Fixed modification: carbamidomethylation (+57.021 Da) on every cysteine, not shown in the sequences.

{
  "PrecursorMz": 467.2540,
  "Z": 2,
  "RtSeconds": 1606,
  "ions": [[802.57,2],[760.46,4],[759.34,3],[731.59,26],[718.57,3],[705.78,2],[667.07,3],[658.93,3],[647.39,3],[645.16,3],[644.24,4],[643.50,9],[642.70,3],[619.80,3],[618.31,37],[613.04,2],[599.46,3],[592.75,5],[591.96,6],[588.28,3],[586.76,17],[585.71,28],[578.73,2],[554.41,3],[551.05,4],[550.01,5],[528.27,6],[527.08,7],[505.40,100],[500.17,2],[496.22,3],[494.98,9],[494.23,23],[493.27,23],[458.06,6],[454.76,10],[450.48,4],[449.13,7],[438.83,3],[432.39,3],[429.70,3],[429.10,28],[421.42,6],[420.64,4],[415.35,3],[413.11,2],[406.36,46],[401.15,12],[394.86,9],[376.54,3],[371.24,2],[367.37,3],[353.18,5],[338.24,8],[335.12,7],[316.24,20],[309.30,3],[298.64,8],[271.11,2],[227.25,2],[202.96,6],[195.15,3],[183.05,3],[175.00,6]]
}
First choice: MALIVACR (very high, 99%)
Molecular formula: C39H72N12O10S2
Error: -0.1 ppm
Explained intensity: 47%
Cleavages seen: 7 of 7
From protein: R-phenyllactate dehydratase subunit alpha (fldB, A0A136WE19)
Location: 233-240
Taxon: Anaerotignum neopropionicum
Precursor neutral mass: 932.493 Da
Termini: one end was not made by the enzyme
Residues whose order the peaks leave open: none
What each peak is: 505.40 is y4, 406.36 is y3, 618.31 is y5, 429.10 is b4, 731.59 is y6, 316.24 is b3, 335.12 is y2, 202.96 is b2, 759.34 is b7, 599.46 is b6, 802.57 is y7

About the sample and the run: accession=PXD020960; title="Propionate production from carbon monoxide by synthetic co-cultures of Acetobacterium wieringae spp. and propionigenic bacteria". Species listed for the study: Acetobacterium wieringae and Anaerotignum neopropionicum DSM 3847. Recorded for this sample: strain: Acetobacterium wieringae strain JM + Anaerotignum neopropionicum DSM 3847; material: cell pellet; treatment: carbon monoxide with 20 mM acetate; medium: basal medium with 1 mM formate, 0.1 g/L yeast extract, 20 mM acetate, CO/N2/CO2 (50:30:20) headspace; time: day 15; extract: SDS lysate, in-gel trypsin digest; fraction: gel slice 1. Enzyme used for proteolysis: trypsin. Fragmentation was carried out by CID, with LTQ Orbitrap as the instrument. Fragments were measured at unit resolution, so match them within 0.5 m/z.